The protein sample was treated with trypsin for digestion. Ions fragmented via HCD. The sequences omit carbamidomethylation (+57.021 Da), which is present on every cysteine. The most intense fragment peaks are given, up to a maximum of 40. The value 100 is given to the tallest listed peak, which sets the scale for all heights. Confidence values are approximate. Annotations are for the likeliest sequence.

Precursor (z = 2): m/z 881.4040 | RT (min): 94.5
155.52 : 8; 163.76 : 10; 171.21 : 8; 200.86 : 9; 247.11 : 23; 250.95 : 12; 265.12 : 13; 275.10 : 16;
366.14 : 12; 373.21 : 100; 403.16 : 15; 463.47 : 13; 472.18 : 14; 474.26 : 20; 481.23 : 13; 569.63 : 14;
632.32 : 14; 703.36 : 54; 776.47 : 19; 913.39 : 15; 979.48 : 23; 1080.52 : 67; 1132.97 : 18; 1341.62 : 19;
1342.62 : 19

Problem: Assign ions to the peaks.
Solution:
ion	m/z
y3 +PEK	373.21
y4 +T	474.26
y6 +GT	632.32
y7 +A	703.36
y9 +FE	979.48
y10 +T	1080.52
y12 +NF	1341.62
y9-H2O²⁺	481.23
b2-H2O	275.10
b3-H2O	403.16
a2	265.12
y12 isotope	1342.62

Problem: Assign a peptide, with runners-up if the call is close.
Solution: EYQNFTFEAGTTPEK (confidence 0.99)

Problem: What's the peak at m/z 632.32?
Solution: The ion at m/z 632.32 is y6, corresponding to the last 6 residues (GTTPEK), charge 1+.

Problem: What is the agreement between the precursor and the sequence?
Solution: Calculated m/z: 881.4019; error: +2.3 ppm.